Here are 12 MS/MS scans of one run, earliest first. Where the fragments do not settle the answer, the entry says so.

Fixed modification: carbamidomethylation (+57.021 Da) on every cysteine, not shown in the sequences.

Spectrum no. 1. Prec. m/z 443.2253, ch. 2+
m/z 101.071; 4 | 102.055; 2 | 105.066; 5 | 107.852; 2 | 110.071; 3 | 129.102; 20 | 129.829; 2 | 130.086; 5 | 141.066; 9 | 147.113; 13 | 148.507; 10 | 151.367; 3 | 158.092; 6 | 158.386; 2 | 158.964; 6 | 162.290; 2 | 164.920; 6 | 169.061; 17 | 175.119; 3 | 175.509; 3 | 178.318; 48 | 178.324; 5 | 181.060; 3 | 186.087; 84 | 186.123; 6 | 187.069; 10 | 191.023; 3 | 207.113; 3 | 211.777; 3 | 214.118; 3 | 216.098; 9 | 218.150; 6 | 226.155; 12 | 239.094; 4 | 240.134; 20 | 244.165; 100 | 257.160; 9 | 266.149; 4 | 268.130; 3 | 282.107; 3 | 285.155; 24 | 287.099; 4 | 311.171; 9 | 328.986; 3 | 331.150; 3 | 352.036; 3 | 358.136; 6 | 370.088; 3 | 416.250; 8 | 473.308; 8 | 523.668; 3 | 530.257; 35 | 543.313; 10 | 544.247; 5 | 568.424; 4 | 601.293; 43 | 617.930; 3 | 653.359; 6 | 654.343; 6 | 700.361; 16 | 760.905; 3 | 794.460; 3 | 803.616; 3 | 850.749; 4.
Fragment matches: 147.113 y_1, 244.165 y_2, 530.257 y_6, 601.293 y_7, 700.361 y_8, 186.087 b_2, 285.155 b_3, 129.102 y_1-H2O, 130.086 y_1-NH3, 226.155 y_2-H2O, 169.061 b_2-NH3, 268.130 b_3-NH3, 158.092 a_2, 257.160 a_3, 186.123 internal NV-CO, 214.118 internal NV, 287.099 internal GGGD
What it could be:
#1 ANVAGGGDPK, very likely, 90%
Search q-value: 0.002

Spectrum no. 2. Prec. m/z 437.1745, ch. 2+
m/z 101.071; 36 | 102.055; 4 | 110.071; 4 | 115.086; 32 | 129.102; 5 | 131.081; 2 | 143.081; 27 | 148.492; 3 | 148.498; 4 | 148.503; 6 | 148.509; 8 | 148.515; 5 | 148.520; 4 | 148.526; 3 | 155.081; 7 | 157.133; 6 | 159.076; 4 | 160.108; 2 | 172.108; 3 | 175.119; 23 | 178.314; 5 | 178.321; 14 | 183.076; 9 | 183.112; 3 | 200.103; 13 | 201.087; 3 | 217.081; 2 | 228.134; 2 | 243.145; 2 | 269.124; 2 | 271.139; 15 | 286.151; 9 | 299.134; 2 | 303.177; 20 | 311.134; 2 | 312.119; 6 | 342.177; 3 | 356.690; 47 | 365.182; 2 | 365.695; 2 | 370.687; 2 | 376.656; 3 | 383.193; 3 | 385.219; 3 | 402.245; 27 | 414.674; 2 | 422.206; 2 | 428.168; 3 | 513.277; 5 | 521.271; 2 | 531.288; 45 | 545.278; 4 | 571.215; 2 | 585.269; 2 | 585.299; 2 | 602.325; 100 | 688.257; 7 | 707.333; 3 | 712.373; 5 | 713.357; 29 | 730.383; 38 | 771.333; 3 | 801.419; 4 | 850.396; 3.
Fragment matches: none made
What it could be: unassigned
Some peaks fit a peptide that may have been co-isolated: AAQAEVQR, charge 2, m/z 436.73; its peaks: 143.081 b_2, 175.119 y_1, 271.139 b_3, 303.177 y_2, 342.177 b_4, 402.245 y_3, 531.288 y_4, 602.325 y_5, 730.383 y_6, 801.419 y_7

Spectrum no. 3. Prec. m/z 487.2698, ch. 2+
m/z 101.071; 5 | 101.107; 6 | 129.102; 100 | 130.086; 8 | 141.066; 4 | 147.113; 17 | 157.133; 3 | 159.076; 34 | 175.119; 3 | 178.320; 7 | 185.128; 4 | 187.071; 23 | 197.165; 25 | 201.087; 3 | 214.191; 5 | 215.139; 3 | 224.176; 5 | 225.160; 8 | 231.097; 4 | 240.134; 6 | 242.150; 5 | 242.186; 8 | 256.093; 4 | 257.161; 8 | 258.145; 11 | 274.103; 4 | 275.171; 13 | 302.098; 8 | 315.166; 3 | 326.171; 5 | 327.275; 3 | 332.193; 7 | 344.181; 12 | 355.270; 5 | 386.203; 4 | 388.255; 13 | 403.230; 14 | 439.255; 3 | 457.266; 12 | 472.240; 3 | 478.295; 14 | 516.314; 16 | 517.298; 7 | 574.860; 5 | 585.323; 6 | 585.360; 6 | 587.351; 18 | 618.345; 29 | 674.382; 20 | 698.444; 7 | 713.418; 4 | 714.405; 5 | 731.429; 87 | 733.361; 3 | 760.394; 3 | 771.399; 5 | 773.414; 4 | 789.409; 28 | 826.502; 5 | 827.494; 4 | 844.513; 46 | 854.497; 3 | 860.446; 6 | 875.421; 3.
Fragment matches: 147.113 y_1, 275.171 y_3, 403.230 y_4, 587.351 y_6, 773.414 y_8, 860.446 y_9, 258.145 b_3, 129.102 y_1-H2O, 130.086 y_1-NH3, 257.161 y_3-H2O, 386.203 y_4-NH3, 240.134 b_3-H2O, 101.071 imm(Q), 101.107 imm(K)
What it could be:
#1 LSGELAQAGK, very likely, 90%
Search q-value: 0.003
Probable second peptide in the scan: KLLTELQK, charge 2, m/z 486.81; its peaks: 242.186 b_2, 355.270 b_3, 388.255 y_3, 517.298 y_4, 585.360 b_5, 618.345 y_5, 698.444 b_6, 731.429 y_6, 826.502 b_7, 844.513 y_7

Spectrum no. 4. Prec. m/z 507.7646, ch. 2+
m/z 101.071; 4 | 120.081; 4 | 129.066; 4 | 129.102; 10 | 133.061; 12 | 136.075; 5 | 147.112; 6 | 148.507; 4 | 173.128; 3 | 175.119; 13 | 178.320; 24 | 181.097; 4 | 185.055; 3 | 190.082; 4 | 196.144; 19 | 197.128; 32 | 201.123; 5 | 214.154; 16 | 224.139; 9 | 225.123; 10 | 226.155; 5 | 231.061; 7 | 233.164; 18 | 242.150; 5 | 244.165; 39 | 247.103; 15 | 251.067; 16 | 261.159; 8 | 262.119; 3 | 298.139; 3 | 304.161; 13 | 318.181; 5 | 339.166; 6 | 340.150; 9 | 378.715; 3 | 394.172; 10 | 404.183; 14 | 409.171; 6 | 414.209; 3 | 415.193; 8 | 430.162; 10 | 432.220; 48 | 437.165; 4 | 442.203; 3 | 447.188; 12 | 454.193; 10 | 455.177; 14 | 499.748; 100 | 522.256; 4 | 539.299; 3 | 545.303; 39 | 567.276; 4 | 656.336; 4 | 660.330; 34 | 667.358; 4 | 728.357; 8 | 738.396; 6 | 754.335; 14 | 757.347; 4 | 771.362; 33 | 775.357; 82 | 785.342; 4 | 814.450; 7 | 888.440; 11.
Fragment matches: none made
What it could be: no confident match
Some peaks fit a peptide that may have been co-isolated: QLDDIQER, charge 2, m/z 508.75; its peaks: 175.119 y_1, 242.150 b_2, 304.161 y_2, 432.220 y_3, 545.303 y_4, 660.330 y_5, 775.357 y_6, 888.440 y_7

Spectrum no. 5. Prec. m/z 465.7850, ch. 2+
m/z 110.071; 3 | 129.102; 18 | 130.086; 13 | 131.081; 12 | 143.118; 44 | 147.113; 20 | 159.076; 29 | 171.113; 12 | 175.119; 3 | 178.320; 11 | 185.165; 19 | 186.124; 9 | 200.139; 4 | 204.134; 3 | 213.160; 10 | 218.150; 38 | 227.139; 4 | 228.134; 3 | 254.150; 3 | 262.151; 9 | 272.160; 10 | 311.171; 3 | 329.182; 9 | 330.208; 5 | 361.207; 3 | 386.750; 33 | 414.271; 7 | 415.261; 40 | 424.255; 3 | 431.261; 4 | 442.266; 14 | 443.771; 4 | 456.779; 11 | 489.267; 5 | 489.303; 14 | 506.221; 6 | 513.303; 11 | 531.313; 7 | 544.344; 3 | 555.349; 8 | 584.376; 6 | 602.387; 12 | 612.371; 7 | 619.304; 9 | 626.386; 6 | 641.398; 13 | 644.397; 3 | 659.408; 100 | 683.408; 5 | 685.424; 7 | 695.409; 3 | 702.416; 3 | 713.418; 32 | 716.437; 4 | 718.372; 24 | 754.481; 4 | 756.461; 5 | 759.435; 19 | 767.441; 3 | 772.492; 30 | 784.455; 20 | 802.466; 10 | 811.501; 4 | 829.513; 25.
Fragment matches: 147.113 y_1, 218.150 y_2, 659.408 y_6, 330.208 y_6++, 772.492 y_7, 386.750 y_7++, 159.076 b_2, 272.160 b_3, 584.376 b_6, 713.418 b_7, 784.455 b_8, 129.102 y_1-H2O, 130.086 y_1-NH3, 200.139 y_2-H2O, 329.182 y_3-H2O, 442.266 y_4-H2O, 641.398 y_6-H2O, 754.481 y_7-H2O, 254.150 b_3-H2O, 695.409 b_7-H2O, 131.081 a_2, 685.424 a_7, 756.461 a_8, 456.779 prec-H2O++
What it could be:
#1 ASLAKLEAK, toss-up, 45%

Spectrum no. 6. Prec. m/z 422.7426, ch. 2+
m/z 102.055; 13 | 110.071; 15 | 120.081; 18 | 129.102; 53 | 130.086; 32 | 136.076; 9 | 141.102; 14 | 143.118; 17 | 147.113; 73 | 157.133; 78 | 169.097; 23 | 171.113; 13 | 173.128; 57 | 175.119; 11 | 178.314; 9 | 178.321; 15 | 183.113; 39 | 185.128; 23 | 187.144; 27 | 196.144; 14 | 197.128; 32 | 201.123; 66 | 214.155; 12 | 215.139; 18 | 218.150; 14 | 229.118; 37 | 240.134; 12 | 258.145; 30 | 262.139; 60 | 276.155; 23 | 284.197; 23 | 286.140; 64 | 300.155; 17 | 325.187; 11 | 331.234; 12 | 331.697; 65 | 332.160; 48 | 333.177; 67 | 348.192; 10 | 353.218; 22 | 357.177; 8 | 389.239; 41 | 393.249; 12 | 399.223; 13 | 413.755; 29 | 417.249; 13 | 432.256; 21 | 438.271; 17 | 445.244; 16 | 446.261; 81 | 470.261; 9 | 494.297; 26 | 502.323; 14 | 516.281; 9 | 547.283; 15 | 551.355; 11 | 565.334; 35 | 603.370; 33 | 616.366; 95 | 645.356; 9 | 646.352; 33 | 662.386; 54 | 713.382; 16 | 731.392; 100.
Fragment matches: 147.113 y_1, 262.139 y_2, 333.177 y_3, 446.261 y_4, 616.366 y_6, 731.392 y_7, 229.118 b_2, 286.140 b_3, 399.223 b_4, 129.102 y_1-H2O, 130.086 y_1-NH3, 713.382 y_7-H2O, 494.297 b_5-H2O, 565.334 b_6-H2O, 201.123 a_2, 258.145 a_3, 143.118 internal GI-CO, 157.133 internal LA-CO, 171.113 internal GI, 185.128 internal LA, 284.197 internal GIL, 300.155 internal LAD
What it could be:
#1 LDGILADK, near certain, 98%
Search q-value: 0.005

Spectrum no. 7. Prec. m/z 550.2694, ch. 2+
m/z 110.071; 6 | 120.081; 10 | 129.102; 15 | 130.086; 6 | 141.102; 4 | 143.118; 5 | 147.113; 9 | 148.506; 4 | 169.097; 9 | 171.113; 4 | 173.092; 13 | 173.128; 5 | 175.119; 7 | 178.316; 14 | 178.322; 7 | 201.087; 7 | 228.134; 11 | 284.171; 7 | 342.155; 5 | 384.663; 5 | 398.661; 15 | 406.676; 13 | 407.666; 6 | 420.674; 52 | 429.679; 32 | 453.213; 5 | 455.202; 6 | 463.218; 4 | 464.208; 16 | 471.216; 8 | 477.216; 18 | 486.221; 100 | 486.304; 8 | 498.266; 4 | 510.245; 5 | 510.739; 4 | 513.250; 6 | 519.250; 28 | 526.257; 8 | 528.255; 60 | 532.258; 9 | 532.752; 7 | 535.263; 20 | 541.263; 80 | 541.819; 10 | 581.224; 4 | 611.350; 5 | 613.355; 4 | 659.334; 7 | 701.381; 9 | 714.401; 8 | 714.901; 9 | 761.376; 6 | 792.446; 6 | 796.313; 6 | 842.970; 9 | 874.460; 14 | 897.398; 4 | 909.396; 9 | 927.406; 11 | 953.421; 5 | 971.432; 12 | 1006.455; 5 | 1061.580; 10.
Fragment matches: none made
What it could be: unidentified

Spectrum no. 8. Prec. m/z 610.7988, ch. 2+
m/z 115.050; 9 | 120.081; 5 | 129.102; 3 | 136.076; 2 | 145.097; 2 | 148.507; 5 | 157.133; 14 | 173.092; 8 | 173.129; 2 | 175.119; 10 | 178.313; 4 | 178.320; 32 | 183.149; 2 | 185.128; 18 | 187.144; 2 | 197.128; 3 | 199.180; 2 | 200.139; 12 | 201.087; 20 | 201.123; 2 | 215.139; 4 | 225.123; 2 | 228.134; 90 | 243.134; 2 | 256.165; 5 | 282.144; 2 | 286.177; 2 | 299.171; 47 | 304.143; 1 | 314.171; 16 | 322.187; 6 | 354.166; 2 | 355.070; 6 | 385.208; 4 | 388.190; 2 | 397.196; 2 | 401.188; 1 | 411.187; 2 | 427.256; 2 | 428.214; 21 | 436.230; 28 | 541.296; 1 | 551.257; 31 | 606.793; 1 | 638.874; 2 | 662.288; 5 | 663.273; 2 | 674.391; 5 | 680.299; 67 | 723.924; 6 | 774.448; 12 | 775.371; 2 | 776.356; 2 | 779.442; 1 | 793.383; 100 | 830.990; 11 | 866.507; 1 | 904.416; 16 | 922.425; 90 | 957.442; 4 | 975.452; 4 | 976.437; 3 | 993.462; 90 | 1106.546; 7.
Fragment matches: none made
What it could be: unidentified

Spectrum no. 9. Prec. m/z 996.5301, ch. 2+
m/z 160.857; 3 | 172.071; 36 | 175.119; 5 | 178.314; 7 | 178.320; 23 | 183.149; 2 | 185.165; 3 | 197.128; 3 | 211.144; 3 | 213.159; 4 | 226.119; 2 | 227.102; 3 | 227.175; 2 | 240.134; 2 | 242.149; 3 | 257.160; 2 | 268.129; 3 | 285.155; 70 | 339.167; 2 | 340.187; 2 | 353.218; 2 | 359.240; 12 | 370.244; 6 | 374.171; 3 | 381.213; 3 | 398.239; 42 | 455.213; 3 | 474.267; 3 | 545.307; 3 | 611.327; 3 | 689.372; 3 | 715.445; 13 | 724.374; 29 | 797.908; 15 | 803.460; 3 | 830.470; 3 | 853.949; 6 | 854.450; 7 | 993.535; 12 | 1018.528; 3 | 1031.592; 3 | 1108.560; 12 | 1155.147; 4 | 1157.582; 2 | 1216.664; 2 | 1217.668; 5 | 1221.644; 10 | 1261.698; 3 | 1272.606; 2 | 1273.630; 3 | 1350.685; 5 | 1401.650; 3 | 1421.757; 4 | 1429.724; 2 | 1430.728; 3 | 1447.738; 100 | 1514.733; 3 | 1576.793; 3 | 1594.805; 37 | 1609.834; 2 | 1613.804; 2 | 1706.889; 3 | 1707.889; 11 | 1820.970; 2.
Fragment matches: none made
What it could be: unknown

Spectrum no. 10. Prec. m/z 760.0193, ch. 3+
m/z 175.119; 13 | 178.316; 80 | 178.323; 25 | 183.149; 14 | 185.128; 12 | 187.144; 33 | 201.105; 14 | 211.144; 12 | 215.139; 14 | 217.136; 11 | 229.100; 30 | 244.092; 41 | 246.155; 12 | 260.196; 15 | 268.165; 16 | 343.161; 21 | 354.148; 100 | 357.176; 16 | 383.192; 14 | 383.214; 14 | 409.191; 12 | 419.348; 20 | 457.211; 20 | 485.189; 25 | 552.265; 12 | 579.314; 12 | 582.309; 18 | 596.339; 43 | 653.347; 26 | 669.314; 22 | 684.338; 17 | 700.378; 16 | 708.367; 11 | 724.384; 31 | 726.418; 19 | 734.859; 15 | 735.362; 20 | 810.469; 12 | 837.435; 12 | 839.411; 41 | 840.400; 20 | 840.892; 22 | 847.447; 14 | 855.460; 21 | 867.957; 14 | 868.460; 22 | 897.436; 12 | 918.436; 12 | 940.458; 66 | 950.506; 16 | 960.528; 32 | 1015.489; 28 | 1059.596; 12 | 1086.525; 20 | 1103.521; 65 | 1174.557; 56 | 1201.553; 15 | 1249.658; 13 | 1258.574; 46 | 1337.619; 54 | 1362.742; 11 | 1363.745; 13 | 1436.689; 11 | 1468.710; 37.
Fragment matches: none made
What it could be: none found
Some peaks fit a peptide that may have been co-isolated: TLPAVTNLPIGDACEYFGVLK, charge 3, m/z 760.07; its peaks: 215.139 b_2, 260.196 y_2, 726.418 y_6, 810.469 b_8, 855.460 y_7, 1015.489 y_8, 1086.525 y_9, 1201.553 y_10, 1258.574 y_11, 1468.710 y_13

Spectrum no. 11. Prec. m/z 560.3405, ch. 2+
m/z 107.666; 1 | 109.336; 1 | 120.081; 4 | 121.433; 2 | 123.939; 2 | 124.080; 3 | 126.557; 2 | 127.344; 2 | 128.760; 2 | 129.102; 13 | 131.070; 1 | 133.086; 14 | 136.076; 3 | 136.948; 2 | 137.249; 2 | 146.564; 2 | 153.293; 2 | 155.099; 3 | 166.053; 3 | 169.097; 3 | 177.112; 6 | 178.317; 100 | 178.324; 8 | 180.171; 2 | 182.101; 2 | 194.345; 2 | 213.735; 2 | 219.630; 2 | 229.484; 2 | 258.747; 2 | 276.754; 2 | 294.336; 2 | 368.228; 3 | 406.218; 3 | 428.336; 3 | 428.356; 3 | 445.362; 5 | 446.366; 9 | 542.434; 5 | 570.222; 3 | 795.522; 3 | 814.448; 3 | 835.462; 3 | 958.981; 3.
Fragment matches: none made
What it could be: none found

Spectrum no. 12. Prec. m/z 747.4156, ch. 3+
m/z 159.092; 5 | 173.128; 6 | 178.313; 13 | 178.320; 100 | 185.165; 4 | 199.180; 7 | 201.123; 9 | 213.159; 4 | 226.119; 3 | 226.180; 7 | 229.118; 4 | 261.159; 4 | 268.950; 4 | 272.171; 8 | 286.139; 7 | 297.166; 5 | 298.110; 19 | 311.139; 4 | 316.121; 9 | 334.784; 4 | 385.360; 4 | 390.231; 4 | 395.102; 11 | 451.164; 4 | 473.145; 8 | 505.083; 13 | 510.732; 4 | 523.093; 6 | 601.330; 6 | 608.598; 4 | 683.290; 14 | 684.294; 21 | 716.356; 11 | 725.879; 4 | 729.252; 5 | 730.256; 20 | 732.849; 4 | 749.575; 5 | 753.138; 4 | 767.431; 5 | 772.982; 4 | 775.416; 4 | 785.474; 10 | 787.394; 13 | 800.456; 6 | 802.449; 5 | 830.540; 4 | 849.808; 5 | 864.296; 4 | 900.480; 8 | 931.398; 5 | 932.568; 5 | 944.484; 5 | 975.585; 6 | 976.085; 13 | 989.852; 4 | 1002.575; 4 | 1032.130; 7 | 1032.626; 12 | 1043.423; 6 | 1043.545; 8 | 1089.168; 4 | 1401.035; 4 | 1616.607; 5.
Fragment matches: 272.171 y_2, 601.330 y_5, 716.356 y_6, 787.394 y_7, 900.480 y_8, 944.484 b_9, 1043.545 b_10
What it could be:
#1 AAGLDFQQLVLAILADSIEPR, very likely, 90%
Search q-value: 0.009

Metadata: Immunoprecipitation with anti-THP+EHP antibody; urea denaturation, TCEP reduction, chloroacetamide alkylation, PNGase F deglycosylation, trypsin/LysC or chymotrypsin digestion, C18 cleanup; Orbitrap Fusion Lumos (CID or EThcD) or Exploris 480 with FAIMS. The sample: organism: Homo sapiens; method: Orbitrap Fusion Lumos, trypsin digest, EThcD. Proteins were subjected to digestion with trypsin. MS2 fragmentation method: HCD.